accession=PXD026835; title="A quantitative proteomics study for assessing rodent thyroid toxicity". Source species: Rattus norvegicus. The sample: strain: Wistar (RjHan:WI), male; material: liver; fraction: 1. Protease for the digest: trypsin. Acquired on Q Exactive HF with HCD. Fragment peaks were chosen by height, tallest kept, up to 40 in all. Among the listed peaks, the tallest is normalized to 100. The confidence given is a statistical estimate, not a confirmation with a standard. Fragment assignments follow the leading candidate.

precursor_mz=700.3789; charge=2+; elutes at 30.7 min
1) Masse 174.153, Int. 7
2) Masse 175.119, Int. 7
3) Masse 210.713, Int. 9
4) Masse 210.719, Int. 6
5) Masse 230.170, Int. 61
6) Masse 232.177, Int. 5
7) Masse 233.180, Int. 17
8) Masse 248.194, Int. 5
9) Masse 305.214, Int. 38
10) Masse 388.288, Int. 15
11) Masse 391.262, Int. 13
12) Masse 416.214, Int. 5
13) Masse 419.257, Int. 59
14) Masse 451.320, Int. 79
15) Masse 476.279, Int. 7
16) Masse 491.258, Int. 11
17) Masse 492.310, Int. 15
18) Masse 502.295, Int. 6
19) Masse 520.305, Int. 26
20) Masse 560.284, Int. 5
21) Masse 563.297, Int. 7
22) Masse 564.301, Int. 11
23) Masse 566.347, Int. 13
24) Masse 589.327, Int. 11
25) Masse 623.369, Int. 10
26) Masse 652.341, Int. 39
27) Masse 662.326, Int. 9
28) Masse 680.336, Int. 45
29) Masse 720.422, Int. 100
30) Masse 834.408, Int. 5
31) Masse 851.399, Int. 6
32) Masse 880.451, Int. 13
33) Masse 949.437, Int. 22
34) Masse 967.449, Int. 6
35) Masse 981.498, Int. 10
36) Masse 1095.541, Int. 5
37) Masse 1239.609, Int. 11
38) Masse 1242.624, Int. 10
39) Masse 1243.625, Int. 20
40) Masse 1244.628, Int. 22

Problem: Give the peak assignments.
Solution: 451.320 (y1) | 566.347 (y2) | 623.369 (y3) | 720.422 (y4) | 880.451 (y5) | 981.498 (y6) | 491.258 (y6++) | 419.257 (b1) | 520.305 (b2) | 680.336 (b3) | 834.408 (b5) | 949.437 (b6) | 502.295 (b2-H2O) | 662.326 (b3-H2O) | 391.262 (a1) | 492.310 (a2) | 652.341 (a3) | 305.214 (intact tag)

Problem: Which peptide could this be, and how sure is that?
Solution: (tmtpro)-NTC(cam)PGDK(tmtpro) - confident, 99%

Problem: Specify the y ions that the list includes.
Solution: y1, y2, y3, y4, y5 and y6.

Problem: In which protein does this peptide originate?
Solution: Serine hydroxymethyltransferase (Shmt1, Q6TXG7), residues 584 to 590.

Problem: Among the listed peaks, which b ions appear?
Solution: b1, b2, b3, b5 and b6.